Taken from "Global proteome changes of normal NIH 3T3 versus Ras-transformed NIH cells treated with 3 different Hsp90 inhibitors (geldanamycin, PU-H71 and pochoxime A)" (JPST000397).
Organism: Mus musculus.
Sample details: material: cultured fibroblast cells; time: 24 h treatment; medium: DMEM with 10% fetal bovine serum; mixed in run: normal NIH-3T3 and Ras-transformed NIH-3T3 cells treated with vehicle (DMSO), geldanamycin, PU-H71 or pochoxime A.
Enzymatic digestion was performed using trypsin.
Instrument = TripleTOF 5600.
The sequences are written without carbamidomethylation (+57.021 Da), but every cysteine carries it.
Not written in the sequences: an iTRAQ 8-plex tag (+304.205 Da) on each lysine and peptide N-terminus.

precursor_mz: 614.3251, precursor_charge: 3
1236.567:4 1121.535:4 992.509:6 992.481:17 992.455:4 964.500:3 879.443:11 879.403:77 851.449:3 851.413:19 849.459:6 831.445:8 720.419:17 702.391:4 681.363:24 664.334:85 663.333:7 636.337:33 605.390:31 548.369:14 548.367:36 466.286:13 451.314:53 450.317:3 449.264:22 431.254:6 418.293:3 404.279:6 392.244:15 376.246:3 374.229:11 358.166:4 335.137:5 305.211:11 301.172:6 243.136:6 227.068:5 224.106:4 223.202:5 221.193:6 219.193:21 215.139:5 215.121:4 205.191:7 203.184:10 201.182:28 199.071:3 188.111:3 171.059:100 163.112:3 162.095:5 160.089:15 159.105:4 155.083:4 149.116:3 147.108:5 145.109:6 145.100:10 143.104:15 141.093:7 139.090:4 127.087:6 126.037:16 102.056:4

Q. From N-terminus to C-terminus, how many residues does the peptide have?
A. The peptide is 12 residues long.

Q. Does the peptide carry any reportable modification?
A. The answer is no.

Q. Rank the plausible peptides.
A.
* SLSEVGDEDGPK [0.99]

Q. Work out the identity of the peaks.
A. 451.314 (y1) | 548.369 (y2) | 605.390 (y3) | 720.419 (y4) | 849.459 (y5) | 964.500 (y6) | 392.244 (b1) | 992.509 (b7) | 1236.567 (b9) | 831.445 (y5-H2O) | 102.056 (imm. E) | 305.211 (cleaved tag)

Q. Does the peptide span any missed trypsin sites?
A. No missed cleavages.

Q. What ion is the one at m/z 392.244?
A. At m/z 392.244: b1, corresponding to the first residue (S), charge 1+.

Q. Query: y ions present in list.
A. y1, y2, y3, y4, y5 and y6.